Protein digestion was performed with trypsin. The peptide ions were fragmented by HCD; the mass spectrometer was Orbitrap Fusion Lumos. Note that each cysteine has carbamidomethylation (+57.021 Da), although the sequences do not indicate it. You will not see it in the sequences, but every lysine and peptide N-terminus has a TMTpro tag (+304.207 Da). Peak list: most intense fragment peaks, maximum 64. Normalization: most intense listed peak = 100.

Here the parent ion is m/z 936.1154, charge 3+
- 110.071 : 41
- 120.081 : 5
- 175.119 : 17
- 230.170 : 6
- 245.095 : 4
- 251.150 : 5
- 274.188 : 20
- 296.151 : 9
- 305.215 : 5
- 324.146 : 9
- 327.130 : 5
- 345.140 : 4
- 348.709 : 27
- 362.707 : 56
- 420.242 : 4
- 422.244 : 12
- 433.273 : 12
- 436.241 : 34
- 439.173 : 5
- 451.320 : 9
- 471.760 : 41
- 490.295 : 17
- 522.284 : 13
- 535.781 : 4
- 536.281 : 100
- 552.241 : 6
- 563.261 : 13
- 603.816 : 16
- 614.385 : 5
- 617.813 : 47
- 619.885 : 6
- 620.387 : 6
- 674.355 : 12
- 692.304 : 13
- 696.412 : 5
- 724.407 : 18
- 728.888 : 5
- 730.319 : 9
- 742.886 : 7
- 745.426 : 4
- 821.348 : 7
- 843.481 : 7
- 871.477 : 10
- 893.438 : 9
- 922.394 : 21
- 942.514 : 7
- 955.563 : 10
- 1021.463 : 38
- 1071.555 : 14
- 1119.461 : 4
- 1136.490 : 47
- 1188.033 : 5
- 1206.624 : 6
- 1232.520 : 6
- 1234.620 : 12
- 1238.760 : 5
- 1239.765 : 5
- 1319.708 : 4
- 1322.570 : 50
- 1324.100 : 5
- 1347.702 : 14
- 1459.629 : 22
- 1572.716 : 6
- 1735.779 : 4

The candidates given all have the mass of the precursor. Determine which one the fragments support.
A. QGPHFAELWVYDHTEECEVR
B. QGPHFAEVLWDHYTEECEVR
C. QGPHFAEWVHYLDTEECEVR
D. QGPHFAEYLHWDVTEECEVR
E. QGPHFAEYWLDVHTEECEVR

The answer is D. Ion types: b and y; matched: 17 for A, 17 for B, 17 for C, 29 for D and 20 for E.

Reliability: 99%
Peak annotations: 175.119: y1, 274.188: y2, 563.261: y4, 692.304: y5, 821.348: y6, 922.394: y7, 1021.463: y8, 1136.490: y9, 1322.570: y10, 1459.629: y11, 730.319: y11++, 1572.716: y12, 1735.779: y13, 433.273: b1, 490.295: b2, 724.407: b4, 362.707: b4++, 871.477: b5, 436.241: b5++, 942.514: b6, 471.760: b6++, 1071.555: b7, 536.281: b7++, 1234.620: b8, 617.813: b8++, 1347.702: b9, 674.355: b9++, 742.886: b10++, 893.438: b12++, 1119.461: y9-NH3, 696.412: a4, 843.481: a5, 1206.624: a8, 1319.708: a9, 251.150: int(LH), 296.151: int(HW-CO), 324.146: int(HW), 439.173: int(HWD), 110.071: immonium H, 120.081: immonium F, 305.215: tag ion